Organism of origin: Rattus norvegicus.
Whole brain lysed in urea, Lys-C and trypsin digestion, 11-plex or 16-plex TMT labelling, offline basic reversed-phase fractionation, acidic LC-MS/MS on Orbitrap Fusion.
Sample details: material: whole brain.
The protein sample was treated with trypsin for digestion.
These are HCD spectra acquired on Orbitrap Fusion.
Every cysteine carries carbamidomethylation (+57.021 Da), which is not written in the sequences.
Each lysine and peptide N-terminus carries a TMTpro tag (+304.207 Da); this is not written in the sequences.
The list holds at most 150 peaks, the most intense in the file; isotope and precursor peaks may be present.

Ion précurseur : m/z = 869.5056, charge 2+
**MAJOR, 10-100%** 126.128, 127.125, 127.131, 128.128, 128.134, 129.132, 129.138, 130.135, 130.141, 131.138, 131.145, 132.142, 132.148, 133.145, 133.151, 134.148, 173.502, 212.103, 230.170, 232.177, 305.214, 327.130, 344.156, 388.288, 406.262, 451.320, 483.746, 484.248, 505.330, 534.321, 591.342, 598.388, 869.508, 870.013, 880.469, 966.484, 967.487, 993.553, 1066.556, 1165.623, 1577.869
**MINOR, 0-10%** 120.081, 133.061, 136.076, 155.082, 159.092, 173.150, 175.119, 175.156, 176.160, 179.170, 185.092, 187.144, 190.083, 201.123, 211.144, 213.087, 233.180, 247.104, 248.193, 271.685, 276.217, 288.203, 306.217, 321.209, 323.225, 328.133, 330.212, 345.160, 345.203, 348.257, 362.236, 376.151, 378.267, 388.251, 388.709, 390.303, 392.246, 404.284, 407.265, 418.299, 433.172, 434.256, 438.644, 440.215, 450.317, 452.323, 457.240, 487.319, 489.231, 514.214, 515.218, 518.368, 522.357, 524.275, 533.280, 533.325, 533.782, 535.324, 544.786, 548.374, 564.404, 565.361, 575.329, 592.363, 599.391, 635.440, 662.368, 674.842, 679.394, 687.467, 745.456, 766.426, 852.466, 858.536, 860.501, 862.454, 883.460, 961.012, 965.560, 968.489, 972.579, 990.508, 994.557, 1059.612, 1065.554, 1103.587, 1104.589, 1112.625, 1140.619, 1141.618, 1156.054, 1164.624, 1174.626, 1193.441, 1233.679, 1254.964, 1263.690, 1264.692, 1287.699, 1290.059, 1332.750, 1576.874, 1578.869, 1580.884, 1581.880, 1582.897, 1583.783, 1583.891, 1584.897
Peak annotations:
- y1+, 451.320
- y2+, 598.388
- y3+, 745.456
- y4+, 858.536
- y5+, 972.579
- y6+, 1059.612
- y8+, 1233.679
- y9+, 1332.750
- b1+, 406.262
- b2+, 505.330
- b3+, 592.363
- b4+, 679.394
- b5+, 766.426
- b6+, 880.469
- b7+, 993.553
- b8+, 1140.619
- b9+, 1287.699
- b2-H2O+, 487.319
- b6-H2O+, 862.454
- a1+, 378.267
- a7+, 965.560
- a8+, 1112.625
- precursor-H2O++, 860.501
- precursor++, 869.508
- immonium F, 120.081
- cleaved tag, 305.214
- tag reporter, 126.128
- tag reporter, 127.125
- tag reporter, 127.131
- tag reporter, 128.128
- tag reporter, 128.134
- tag reporter, 129.132
- tag reporter, 129.138
- tag reporter, 130.135
- tag reporter, 130.141
- tag reporter, 131.138
- tag reporter, 131.145
- tag reporter, 132.142
- tag reporter, 132.148
- tag reporter, 133.145
- tag reporter, 133.151
- tag reporter, 134.148
- cleaved tag iso1, 306.217
- b1+ iso1, 407.265
- y1+ iso1, 452.323
- y2+ iso1, 599.391
- precursor++ iso1, 870.013
- b7+ iso1, 994.557
- b8+ iso1, 1141.618
Ranked matches: {"TVSSSNLFFK": "very strong, 99%"}
Formula: C68[13C]14H130N14[15N]4O22
Intensity explained: 70%
Cleavages seen: 9 of 9
Protein match: FERM domain containing 5 (Frmd5, A0ABK0LPZ1)
Organism: Rattus norvegicus
Precursor neutral mass: 1736.997 Da
Stretches of unproven order: none